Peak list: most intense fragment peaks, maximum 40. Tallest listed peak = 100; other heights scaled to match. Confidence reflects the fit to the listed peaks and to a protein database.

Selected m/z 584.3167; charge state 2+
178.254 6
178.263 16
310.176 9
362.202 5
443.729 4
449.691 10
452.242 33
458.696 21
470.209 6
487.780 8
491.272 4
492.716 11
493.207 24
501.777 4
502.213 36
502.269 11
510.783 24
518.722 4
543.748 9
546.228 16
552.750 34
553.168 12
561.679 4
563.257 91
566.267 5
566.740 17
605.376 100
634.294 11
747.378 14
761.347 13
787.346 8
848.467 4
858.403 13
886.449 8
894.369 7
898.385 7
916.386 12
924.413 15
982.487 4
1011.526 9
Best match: RYQDAIRVF
Confidence: confident, 99%
Modified residues: none | Calculated mass: 1166.6196 Da | Explained intensity: 45% | Cleavages seen: 7 of 8 | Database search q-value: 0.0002 | Species: Homo sapiens | Precursor neutral mass: 1166.619 Da | Order not fixed by the main ion series: Q3-D4
Peaks accounted for:
178.254 6 unknown
178.263 16 unknown
310.176 9 unknown
362.202 5 unknown
443.729 4 b7-NH3++
449.691 10 unknown
452.242 33 b7++
458.696 21 unknown
470.209 6 unknown
487.780 8 unknown
491.272 4 unknown
492.716 11 unknown
493.207 24 unknown
501.777 4 b8++
502.213 36 unknown
502.269 11 unknown
510.783 24 unknown
518.722 4 unknown
543.748 9 unknown
546.228 16 b4-NH3
552.750 34 unknown
553.168 12 unknown
561.679 4 unknown
563.257 91 b4
566.267 5 unknown
566.740 17 unknown
605.376 100 y5
634.294 11 b5
747.378 14 b6
761.347 13 unknown
787.346 8 unknown
848.467 4 y7
858.403 13 unknown
886.449 8 b7-NH3
894.369 7 unknown
898.385 7 unknown
916.386 12 unknown
924.413 15 unknown
982.487 4 unknown
1011.526 9 y8

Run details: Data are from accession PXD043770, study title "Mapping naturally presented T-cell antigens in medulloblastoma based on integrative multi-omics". Taxon: Homo sapiens. Experimental condition: material: brain tumor tissue; clinical group: medulloblastoma; extract: HLA class I immunoprecipitation (W6/32). Data were acquired on peptides that had not been treated with a protease. The instrument was Orbitrap Fusion Lumos, and the fragmentation method was CID.